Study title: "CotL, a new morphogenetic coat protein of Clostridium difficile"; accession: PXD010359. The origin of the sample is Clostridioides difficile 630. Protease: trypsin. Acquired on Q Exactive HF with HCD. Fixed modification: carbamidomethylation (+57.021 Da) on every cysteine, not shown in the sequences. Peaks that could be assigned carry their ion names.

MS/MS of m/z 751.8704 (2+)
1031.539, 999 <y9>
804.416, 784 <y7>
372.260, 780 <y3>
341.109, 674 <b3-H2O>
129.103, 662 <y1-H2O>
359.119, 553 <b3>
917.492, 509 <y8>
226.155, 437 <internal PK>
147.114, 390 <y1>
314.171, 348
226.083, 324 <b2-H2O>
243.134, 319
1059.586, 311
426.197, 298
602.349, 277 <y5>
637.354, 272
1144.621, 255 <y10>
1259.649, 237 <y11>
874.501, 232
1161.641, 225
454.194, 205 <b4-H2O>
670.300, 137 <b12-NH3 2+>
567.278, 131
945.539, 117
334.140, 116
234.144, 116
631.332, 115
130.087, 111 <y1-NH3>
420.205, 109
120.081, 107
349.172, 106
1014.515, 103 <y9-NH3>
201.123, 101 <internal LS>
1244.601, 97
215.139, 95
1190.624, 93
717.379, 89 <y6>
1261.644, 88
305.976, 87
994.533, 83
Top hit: ENDINLSDTEPKK
How sure: 0.99
Elemental formula: C62H103N17O26 | Calculated monoisotopic mass: 1501.7260 Da | Mass error: +0.2 ppm | Intensity explained: 69% | Cleavages seen: 9 of 12 | From protein: Glutamate synthase (aspB1, Q18C58) | Species: Clostridioides difficile | Residues whose order the peaks leave open: E1-N2, T9-E10, P11-K12